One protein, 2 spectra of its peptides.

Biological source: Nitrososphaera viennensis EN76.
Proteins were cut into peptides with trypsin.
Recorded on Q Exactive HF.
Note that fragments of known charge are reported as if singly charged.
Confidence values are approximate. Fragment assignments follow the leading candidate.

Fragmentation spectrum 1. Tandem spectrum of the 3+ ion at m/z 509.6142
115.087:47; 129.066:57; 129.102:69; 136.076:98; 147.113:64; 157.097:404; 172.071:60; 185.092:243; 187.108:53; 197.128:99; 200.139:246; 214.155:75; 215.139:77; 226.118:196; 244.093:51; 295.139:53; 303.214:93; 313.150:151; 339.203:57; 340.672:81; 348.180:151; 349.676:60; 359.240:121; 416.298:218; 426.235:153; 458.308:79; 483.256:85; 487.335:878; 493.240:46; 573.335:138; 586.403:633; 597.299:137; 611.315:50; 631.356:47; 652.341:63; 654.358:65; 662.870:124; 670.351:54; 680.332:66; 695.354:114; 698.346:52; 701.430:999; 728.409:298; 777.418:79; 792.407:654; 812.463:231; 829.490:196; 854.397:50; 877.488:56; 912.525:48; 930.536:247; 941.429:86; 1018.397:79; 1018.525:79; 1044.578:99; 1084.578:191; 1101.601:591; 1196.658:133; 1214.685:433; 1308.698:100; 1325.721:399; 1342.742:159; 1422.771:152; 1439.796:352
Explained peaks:
m/z 147.11: y1 +K
m/z 303.21: y2 +R
m/z 416.30: y3 +L
m/z 487.34: y4 +A
m/z 586.40: y5 +V
m/z 701.43: y6 +D
m/z 829.49: y7 +Q
m/z 930.54: y8 +T
m/z 1044.58: y9 +N
m/z 1101.60: y10 +G
m/z 1214.69: y11 +L
m/z 1342.74: y12 +Q
m/z 1439.80: y13 +P
m/z 185.09: b2 +SP
m/z 313.15: b3 +Q
m/z 426.24: b4 +L
m/z 483.26: b5 +G
m/z 597.30: b6 +N
m/z 698.35: b7 +T
m/z 941.43: b9 +QD
m/z 129.10: y1-H2O
m/z 200.14: y3-NH3 2+
m/z 812.46: y7-NH3
m/z 912.53: y8-H2O
m/z 1084.58: y10-NH3
m/z 1325.72: y12-NH3
m/z 662.87: y12-H2O 2+
m/z 1422.77: y13-NH3
m/z 295.14: b3-H2O
m/z 680.33: b7-H2O
m/z 157.10: a2
m/z 670.35: a7
m/z 172.07: int(GN)
m/z 226.12: int(PQ)
m/z 244.09: int(QD)
m/z 339.20: int(PQL)
m/z 611.32: int(PQLGNT)
Matches:
* SPQLGNTQDVALRK	confident

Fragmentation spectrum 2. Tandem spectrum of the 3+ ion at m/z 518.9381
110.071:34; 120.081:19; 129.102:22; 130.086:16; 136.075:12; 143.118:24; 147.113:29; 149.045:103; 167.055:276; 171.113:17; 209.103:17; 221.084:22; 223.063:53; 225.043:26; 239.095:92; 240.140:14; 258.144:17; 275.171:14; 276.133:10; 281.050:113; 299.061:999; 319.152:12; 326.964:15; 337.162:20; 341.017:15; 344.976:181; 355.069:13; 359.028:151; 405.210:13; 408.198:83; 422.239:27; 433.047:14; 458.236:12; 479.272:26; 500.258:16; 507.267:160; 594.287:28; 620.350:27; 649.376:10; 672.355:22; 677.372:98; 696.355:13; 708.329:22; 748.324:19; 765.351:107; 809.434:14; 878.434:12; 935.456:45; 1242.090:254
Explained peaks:
m/z 147.11: y1 +K
m/z 275.17: y2 +Q
m/z 422.24: y3 +F
m/z 594.29: y5 +GD
m/z 708.33: y6 +N
m/z 765.35: y7 +G
m/z 878.43: y8 +L
m/z 935.46: y9 +G
m/z 209.10: b2 +HA
m/z 337.16: b3 +Q
m/z 408.20: b4 +A
m/z 507.27: b5 +V
m/z 620.35: b6 +I
m/z 677.37: b7 +G
m/z 129.10: y1-H2O
m/z 130.09: y1-NH3
m/z 258.14: y2-NH3
m/z 405.21: y3-NH3
m/z 748.32: y7-NH3
m/z 319.15: b3-H2O
m/z 479.27: a5
m/z 649.38: a7
m/z 110.07: Imm-H
m/z 120.08: Imm-F
Matches:
* HAQAVIGLGNGDFQK	confident

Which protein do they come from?
ABC uptake transporter, substrate-binding protein (NVIE_024150, A0A060HND3).

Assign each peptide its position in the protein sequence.
HAQAVIGLGNGDFQK (64-78), SPQLGNTQDVALRK (162-175).

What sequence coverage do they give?
Coverage: 29 of 364 residues, 8%.